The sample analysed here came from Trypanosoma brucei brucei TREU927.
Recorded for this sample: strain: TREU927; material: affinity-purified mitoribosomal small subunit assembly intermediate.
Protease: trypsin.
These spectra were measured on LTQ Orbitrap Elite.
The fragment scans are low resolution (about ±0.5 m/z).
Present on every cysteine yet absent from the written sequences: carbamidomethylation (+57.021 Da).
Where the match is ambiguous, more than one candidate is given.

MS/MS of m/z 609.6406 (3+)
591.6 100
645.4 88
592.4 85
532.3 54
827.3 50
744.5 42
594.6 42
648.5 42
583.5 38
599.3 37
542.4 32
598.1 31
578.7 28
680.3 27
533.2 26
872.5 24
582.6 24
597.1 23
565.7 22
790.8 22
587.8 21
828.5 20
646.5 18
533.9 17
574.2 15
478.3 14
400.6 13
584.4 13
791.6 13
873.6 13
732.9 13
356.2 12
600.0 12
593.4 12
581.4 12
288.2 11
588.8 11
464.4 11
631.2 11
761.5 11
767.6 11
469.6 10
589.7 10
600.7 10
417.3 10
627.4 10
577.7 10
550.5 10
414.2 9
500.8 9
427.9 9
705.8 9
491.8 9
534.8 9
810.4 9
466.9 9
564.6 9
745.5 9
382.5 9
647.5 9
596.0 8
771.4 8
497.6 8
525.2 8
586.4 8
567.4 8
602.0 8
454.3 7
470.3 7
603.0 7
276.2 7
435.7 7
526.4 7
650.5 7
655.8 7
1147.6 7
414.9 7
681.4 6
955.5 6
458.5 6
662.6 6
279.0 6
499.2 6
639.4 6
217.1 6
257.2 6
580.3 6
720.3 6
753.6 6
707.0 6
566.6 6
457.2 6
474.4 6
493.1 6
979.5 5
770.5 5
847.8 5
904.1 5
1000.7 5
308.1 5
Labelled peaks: {"288.2": "y2 +LR", "417.3": "y3 +E", "532.3": "y4 +D", "645.4": "y5 +L", "744.5": "y6 +V", "872.5": "y7 +Q", "1000.7": "y8 +Q", "500.8": "y8(2+)", "1147.6": "y9 +F", "574.2": "y9(2+)", "680.3": "b6", "414.2": "b7(2+) +F", "955.5": "b8 +Q", "478.3": "b8(2+)", "542.4": "b9(2+) +Q", "591.6": "b10(2+) +V", "648.5": "b11(2+) +L", "705.8": "b12(2+) +D", "770.5": "b13(2+) +E", "427.9": "y7-18(2+)", "761.5": "b13-18(2+)", "827.3": "b14(2+) or b7", "646.5": "y5 iso1", "681.4": "b6 iso1", "745.5": "y6 iso1", "873.6": "y7 iso1"}
Suggested sequence: QHDDLAFQQVLDELR 99%
Mods: none | Formula: C79H123N23O27 | Share of listed intensity explained: 40% | Bond coverage: 8 of 14 | Source protein: ATP-dependent DNA helicase PIF5 (PIF5, Q580X6) | Position in protein: 447-461 | Taxon: Trypanosoma brucei | Stretches of unproven order: Q1-A6, L14-R15